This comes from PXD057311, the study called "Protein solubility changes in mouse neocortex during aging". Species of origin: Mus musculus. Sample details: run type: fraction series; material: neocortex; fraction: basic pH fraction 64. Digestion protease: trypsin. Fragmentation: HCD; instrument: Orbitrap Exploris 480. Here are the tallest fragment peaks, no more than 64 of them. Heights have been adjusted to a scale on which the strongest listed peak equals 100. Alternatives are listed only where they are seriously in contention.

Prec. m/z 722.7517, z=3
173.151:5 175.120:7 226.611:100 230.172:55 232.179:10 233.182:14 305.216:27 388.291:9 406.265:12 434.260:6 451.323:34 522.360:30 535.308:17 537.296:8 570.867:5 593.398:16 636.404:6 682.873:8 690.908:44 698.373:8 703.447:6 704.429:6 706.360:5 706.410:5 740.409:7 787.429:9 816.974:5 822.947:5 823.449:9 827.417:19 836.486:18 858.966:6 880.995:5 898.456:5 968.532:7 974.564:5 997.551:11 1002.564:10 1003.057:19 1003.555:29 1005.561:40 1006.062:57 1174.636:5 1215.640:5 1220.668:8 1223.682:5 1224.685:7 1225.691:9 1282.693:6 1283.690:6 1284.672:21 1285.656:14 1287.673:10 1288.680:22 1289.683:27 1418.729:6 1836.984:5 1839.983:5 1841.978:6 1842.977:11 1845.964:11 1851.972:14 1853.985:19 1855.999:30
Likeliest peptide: (+304.21)-TEYEAK(+304.21)DQAAK(+304.21) (confidence 0.99)
Mods: a TMTpro tag on the N-terminus, a TMTpro tag on K6 and a TMTpro tag on K11 | Chemical formula: C77[13C]21H159N17[15N]6O30 | Precursor error: +8.4 ppm | Intensity explained: 24% | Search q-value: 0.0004 | From protein: Polyadenylate-binding protein-interacting protein 1 (Paip1, Q8VE62) | Precursor neutral mass: 2165.233 Da | Residues whose order the peaks leave open: D7-Q8
Assignments: y1 at 451.323, y2 at 522.360, y3 at 593.398, y5 at 836.486, y10²⁺ at 880.995, b1 at 406.265, b2 at 535.308, b3 at 698.373, b4 at 827.417, b5 at 898.456, b8²⁺ at 787.429, b9²⁺ at 822.947, y4-H2O at 703.447, y4-NH3 at 704.429, whole tag at 305.216, b9²⁺ 13C at 823.449